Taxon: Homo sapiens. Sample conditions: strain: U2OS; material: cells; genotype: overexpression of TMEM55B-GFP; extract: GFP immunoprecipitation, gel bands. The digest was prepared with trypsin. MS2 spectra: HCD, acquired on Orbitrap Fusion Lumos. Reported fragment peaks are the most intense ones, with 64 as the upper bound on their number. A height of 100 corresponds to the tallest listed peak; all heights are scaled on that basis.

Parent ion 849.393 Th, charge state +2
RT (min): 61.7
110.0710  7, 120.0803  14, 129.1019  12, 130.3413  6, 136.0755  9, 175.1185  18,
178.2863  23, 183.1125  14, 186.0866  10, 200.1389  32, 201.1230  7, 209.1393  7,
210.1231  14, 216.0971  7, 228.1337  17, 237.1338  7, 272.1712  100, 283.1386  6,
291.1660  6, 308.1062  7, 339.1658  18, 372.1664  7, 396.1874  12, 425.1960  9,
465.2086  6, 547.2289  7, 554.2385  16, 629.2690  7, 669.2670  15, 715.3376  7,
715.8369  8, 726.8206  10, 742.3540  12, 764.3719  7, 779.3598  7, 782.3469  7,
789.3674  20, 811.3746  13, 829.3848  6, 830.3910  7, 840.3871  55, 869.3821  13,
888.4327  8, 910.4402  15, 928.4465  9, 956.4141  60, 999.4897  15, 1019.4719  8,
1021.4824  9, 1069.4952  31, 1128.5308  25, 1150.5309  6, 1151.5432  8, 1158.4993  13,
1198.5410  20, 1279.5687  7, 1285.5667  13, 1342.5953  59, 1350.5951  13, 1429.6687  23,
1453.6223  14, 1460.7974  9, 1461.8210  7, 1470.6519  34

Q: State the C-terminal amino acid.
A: R, arginine.

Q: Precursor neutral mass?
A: Subtract 1.00728 from the m/z and multiply the result by 2: 1696.771 Da.

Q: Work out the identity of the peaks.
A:
| m/z | ion |
|---|---|
| 120.0803 | F immonium |
| 175.1185 | y1 |
| 183.1125 | internal IS-18 |
| 186.0866 | internal QG |
| 200.1389 | a2 |
| 201.1230 | internal IS |
| 210.1231 | b2-18 |
| 228.1337 | b2 |
| 339.1658 | b3-17 |
| 396.1874 | b4-17 |
| 425.1960 | y3 |
| 554.2385 | y4 |
| 669.2670 | y5 |
| 726.8206 | y13-18^2 |
| 782.3469 | y6 |
| 840.3871 | prec-18^2 |
| 869.3821 | y7 |
| 956.4141 | y8 |
| 1069.4952 | y9 |
| 1198.5410 | y10 |
| 1285.5667 | y11 |
| 1342.5953 | y12 |
| 1453.6223 | y13-17 |
| 1470.6519 | y13 |

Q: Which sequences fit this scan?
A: QVQGSEISSIDEFCR, 99%

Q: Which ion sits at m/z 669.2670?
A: Peak m/z 669.2670 -> y5: the last 5 residues (DEFCR), charge 1+.

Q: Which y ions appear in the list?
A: y1, y3, y4, y5, y6, y7, y8, y9, y10, y11, y12 and y13.

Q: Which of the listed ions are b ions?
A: b2.

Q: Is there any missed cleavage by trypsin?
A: Missed cleavages: none.